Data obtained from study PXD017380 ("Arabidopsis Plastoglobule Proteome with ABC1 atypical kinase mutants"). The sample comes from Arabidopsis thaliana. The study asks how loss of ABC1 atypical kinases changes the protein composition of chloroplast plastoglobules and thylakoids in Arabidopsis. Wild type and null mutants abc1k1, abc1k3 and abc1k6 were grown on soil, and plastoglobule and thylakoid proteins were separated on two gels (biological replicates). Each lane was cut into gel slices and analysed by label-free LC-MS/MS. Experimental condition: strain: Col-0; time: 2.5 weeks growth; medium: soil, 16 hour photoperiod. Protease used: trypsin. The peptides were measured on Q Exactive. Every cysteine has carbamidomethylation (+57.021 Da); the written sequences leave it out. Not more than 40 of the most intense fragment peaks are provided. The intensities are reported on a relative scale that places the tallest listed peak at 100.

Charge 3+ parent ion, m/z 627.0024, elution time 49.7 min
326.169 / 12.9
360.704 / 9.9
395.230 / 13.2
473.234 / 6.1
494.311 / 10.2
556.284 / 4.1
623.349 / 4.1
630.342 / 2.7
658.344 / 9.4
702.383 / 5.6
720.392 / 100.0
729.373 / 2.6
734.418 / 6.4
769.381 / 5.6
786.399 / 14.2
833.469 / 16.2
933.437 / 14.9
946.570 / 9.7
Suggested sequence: WAMLGVAGM[+15.9949]LLPEVFTK, highly likely, 90% / WAM[+15.9949]LGVAGMLLPEVFTK, less likely, 5%
Monoisotopic mass: 1877.9783 Da
Error: +3.7 ppm
Intensity explained: 82%
Bond coverage: 8 of 16
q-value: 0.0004
Observed mass: 1877.985 Da
Marked peaks for the first candidate: 360.704 (y6(2+)), 395.230 (y3), 623.349 (y5), 630.342 (a6), 658.344 (b6), 702.383 (y6-H2O), 720.392 (y6), 729.373 (b7), 786.399 (b8), 833.469 (y7), 933.437 (b9), 946.570 (y8)